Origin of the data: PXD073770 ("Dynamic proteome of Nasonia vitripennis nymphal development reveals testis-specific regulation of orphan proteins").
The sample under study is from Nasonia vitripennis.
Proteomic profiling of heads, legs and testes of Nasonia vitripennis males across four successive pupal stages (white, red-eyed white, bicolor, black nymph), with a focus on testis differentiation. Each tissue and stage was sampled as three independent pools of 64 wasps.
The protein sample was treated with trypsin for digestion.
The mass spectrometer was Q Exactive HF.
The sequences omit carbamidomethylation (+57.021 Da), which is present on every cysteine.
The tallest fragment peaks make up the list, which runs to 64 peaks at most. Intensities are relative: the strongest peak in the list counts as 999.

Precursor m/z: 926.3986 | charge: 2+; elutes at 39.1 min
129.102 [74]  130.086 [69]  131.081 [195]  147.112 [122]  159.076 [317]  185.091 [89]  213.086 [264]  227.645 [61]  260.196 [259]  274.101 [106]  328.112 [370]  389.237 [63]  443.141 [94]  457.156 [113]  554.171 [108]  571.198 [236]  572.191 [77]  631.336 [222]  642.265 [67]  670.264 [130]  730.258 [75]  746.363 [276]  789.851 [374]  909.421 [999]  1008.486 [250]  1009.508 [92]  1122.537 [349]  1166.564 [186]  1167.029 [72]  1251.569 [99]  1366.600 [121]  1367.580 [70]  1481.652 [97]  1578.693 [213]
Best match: SADPDDENVYDNQEIK (99%)
Modified residues: none
Elemental formula: C76H114N20O34
Theoretical neutral mass: 1850.7806 Da
Precursor mass error: +1.1 ppm
Matched intensity: 88%
Backbone bonds with an ion: 13 of 15
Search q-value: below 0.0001
Source protein: Uncharacterized protein (A0A7M7QRI1)
Organism: Nasonia vitripennis
Observed mass: 1850.783 Da
Residues the ladder does not order: S1-A2, N12-Q13
Assigned peaks: 147.112: y1 | 260.196: y2 | 389.237: y3 | 631.336: y5 | 746.363: y6 | 909.421: y7 | 1008.486: y8 | 1122.537: y9 | 1251.569: y10 | 1366.600: y11 | 1481.652: y12 | 1578.693: y13 | 789.851: y13^2+ | 159.076: b2 | 274.101: b3 | 730.258: b7 | 129.102: y1-H2O | 130.086: y1-NH3 | 131.081: a2 | 185.091: DP-CO internal | 213.086: DP internal | 328.112: DPD internal | 443.141: DPDD internal | 457.156: PDDE internal | 571.198: PDDEN internal | 670.264: PDDENV internal